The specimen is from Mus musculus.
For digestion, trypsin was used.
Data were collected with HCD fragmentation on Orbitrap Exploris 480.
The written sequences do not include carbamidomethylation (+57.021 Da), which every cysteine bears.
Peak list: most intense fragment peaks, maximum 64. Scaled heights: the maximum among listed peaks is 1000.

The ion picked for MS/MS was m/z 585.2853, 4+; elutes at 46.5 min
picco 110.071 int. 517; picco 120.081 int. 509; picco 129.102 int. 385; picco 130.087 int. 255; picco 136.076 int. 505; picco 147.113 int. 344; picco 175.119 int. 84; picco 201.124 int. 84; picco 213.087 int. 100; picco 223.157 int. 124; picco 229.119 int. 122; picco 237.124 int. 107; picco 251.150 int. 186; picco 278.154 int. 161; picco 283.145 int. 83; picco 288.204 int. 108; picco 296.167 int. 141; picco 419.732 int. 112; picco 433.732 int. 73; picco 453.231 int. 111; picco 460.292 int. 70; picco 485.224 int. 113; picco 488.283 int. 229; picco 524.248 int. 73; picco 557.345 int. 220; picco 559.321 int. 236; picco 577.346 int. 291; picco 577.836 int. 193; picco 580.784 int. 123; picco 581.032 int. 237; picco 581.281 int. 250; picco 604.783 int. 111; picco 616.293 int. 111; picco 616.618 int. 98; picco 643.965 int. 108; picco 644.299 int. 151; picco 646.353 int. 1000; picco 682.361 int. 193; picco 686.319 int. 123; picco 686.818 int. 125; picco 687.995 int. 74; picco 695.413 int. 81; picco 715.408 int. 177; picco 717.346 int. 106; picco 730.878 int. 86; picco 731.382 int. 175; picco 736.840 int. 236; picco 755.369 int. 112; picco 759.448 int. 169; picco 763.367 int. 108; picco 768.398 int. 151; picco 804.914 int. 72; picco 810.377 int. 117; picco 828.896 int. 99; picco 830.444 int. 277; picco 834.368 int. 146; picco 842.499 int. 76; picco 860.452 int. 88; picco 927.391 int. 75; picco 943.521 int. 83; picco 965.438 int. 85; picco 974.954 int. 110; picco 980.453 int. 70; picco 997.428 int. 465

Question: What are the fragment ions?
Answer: y1 = 147.11; y2 = 278.15; y6 = 768.40; y7++ = 453.23; y10++ = 604.78; y11++ = 686.32; y12++ = 736.84; y13++ = 810.38; y16++ = 980.45; b2 = 251.15; b5++ = 296.17; b7++ = 433.73; b12++ = 717.35; b13+++ = 524.25; b15+++ = 616.29; y1-H2O = 129.10; y1-NH3 = 130.09; b16-H2O++ = 965.44; a2 = 223.16; prec-H2O++++ = 580.78; prec-NH3++++ = 581.03; imm(H) = 110.07; imm(F) = 120.08; imm(Y) = 136.08; prec-NH3++++ isotope = 581.28; y11++ isotope = 686.82

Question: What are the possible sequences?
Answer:
1) HIKPDQFTYTSDHFETIMK [99%]

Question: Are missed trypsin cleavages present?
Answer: No missed cleavages.

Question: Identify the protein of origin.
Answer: Bifunctional glutamate/proline--tRNA ligase (Eprs1, Q8CGC7), residues 260 to 278.

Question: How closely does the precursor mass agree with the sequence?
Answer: The theoretical value, m/z 585.2848, yields a relative error of +0.9 ppm.

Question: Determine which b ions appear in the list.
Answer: b2, b5, b7, b12, b13 and b15.